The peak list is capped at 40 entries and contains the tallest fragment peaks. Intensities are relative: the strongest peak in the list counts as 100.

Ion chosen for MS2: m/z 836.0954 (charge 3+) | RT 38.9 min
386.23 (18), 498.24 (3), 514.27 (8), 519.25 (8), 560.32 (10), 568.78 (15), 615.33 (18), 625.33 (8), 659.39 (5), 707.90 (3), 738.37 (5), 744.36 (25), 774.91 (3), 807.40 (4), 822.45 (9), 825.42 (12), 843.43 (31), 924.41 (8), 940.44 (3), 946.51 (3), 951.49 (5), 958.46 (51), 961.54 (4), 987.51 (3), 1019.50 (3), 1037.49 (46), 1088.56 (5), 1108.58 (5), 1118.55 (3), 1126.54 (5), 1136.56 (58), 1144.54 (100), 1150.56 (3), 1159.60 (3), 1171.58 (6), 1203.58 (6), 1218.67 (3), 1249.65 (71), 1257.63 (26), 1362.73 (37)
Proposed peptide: IVATHTDSPDVLIWDVETQPNR - 0.99
Modified residues: none; Error: +5.7 ppm; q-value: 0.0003; Protein match: WD-40 repeat-containing protein MSI4 (MSI4, O22607); Organism: Arabidopsis thaliana; Observed mass: 2505.264 Da; Stretches of unproven order: I1-D7, P9-D10, Q19-R22
Marked peaks: y4 at 514.27, b10 2+ at 519.25, b11 2+ at 568.78, y5 at 615.33, b12 2+ at 625.33, b7 at 738.37, y6 at 744.36, b14 2+ at 774.91, b8-H2O at 807.40, b8 at 825.42, y7 at 843.43, y8-H2O at 940.44, y8 at 958.46, b10 at 1037.49, b11-H2O at 1118.55, y9-H2O at 1126.54, b11 at 1136.56, y9 at 1144.54, b12 at 1249.65, y10 at 1257.63, b13 at 1362.73

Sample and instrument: Species of origin: Arabidopsis thaliana. Sample details: strain: Col-0; time: 2.5 weeks growth; medium: soil, 16 hour photoperiod. Protease for the digest: trypsin. The instrument was Q Exactive.